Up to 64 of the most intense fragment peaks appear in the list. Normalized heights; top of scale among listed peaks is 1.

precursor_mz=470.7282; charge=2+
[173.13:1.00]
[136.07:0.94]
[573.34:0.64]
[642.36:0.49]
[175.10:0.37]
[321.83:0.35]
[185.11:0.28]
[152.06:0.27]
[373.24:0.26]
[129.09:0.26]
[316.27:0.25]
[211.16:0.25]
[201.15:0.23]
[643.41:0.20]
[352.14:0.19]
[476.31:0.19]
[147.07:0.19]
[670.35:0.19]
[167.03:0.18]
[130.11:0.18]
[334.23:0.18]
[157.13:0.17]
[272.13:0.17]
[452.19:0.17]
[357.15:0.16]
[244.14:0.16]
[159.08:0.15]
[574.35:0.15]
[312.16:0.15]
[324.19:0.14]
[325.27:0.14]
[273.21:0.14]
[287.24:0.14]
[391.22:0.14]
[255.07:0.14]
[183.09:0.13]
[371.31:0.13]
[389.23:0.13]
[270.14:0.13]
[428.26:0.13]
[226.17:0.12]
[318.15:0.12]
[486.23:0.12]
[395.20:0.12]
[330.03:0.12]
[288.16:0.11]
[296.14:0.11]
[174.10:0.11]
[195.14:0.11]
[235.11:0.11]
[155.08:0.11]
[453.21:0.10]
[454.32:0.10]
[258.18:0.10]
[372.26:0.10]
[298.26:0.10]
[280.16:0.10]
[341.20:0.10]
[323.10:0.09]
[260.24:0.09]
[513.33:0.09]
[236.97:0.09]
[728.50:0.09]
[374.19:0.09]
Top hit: ISGVIES(ph)R - very likely
Chemical formula: C36H66N11O16P; Explained intensity: 32%; Observed mass: 939.442 Da; Order not shown by the fragments: I1-S2, I5-S7
Assignments: 157.13 y1-H2O; 173.13 a2; 175.10 y1; 183.09 b2-H2O; 201.15 b2; 244.14 y2-H3PO4; 258.18 b3; 321.83 y6-H3PO4++; 357.15 b4; 373.24 y3-H3PO4; 374.19 y3-H3PO4 iso1; 452.19 b5-H2O; 486.23 y4-H3PO4; 642.36 y6-H3PO4; 643.41 y6-H3PO4 iso1

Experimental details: Sample organism: Mus musculus. Tandem mass spectra were obtained on Orbitrap Fusion Lumos. Fragment tolerance: 0.5 m/z.